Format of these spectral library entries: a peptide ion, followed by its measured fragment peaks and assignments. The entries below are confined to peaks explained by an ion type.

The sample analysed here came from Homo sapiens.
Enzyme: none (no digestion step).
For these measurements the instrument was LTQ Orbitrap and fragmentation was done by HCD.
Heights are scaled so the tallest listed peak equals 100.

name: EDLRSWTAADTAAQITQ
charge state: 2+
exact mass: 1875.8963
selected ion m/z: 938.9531
m/z        Height %   Annotation
130.049    19         y1-NH3
147.076    50         y1
155.081    7          internal-TA-H2O
173.091    7          internal-TA
200.102    20         internal-AQ
214.154    9          internal-QI-CO
215.137    13         internal-IT
230.112    14         y2-H2O
231.097    13         y2-NH3
242.148    8          internal-QI
248.123    100        y2
271.139    11         internal-AAQ
343.196    10         y3-H2O
359.153    14         internal-TAAD
361.207    11         y3
471.255    8          y4-H2O
514.261    11         b4
573.263    7          b10 2+
614.780    54         b11-H2O 2+
623.785    42         b11 2+
650.299    32         b12-H2O 2+
659.304    13         b12 2+
787.369    12         b6
870.410    9          b7-H2O
888.421    16         b7
941.445    8          b8-H2O
959.454    29         b8
1002.495   10         a9
1030.488   33         b9
1145.514   62         b10
1246.558   18         b11
1289.605   14         a12
1317.600   32         b12
1360.643   23         a13
1388.636   57         b13
1488.691   18         a14
1516.696   59         b14
1601.785   32         a15
1629.774   23         b15
Match confidence: 0.98